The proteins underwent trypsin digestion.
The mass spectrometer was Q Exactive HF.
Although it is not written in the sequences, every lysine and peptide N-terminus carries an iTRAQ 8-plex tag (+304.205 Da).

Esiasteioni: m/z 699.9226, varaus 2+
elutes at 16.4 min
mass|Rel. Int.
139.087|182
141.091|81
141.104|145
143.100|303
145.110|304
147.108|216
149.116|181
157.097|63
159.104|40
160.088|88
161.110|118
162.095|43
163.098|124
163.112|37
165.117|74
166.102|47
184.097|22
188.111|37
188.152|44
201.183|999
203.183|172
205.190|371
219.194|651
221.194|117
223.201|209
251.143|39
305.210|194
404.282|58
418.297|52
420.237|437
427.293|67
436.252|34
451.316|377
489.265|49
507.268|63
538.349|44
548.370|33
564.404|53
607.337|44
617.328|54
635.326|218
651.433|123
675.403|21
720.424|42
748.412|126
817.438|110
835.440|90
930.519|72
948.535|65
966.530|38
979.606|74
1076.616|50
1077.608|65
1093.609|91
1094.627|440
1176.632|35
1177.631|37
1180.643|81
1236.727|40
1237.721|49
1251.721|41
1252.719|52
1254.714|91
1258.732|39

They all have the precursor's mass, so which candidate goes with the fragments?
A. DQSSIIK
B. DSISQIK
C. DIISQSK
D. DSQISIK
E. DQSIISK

Candidate D, DSQISIK. Counting the matched b and y ions gives 7 for A, 7 for B, 5 for C, 10 for D and 8 for E.

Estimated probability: 0.99
Annotation:
305.21	whole tag
420.24	b1
451.32	y1
489.27	b2-18
507.27	b2
564.40	y2
607.34	a3
635.33	b3
651.43	y3
748.41	b4
817.44	b5-18
835.44	b5
930.52	b6-18
948.54	b6
979.61	y6